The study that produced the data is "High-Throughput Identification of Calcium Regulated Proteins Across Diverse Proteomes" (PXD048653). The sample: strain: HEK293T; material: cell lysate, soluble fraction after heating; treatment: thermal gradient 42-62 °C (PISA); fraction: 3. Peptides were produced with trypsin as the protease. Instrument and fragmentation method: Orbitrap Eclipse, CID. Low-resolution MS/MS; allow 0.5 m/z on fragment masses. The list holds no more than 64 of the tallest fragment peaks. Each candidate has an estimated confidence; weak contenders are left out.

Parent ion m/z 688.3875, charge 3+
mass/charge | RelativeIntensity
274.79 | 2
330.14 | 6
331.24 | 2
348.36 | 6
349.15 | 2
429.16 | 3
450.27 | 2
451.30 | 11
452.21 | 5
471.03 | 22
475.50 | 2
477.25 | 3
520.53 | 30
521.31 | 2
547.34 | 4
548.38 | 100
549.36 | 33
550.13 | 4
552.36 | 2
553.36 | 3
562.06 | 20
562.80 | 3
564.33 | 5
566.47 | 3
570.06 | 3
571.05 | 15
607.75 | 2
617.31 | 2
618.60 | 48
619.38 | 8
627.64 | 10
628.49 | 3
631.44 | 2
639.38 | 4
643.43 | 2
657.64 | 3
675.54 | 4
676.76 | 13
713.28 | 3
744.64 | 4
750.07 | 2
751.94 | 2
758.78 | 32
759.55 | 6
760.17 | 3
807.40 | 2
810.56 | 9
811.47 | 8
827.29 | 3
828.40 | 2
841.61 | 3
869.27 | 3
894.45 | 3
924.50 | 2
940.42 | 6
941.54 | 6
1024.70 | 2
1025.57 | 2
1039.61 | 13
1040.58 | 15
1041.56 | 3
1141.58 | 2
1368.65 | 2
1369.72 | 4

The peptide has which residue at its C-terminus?
Lysine, i.e. K.

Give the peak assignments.
451.30 y(1) +K(tmtpro); 548.38 y(2) +P; 274.79 y(2)(2+); 810.56 y(4) +DF; 1024.70 y(6) +TL; 713.28 b(4); 827.29 b(5) +N; 940.42 b(6) +L; 471.03 b(6)(2+); 1039.61 b(7) +V; 520.53 b(7)(2+); 571.05 b(8)(2+) +T; 627.64 b(9)(2+) +L; 1368.65 b(10) +D; 758.78 b(11)(2+) +F; 553.36 y(7)-H2O(2+); 562.06 b(8)-H2O(2+) or y(7)(2+); 618.60 b(9)-H2O(2+) or y(8)(2+); 549.36 y(2) 13C; 828.40 b(5) 13C

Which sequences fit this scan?
* (tmtpro)-M(ox)GFGNLVTLDFPK(tmtpro): 0.99

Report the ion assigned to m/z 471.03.
The identity of the m/z 471.03 peak is b(6)(2+): the first 6 residues (MGFGNL), charge 2+.

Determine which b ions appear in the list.
b4, b5, b6, b7, b8, b9, b10 and b11.

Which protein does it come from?
Serine/threonine-protein kinase TAO3 (TAOK3, Q9H2K8), residues 882 to 894.

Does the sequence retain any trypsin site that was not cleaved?
No missed cleavages.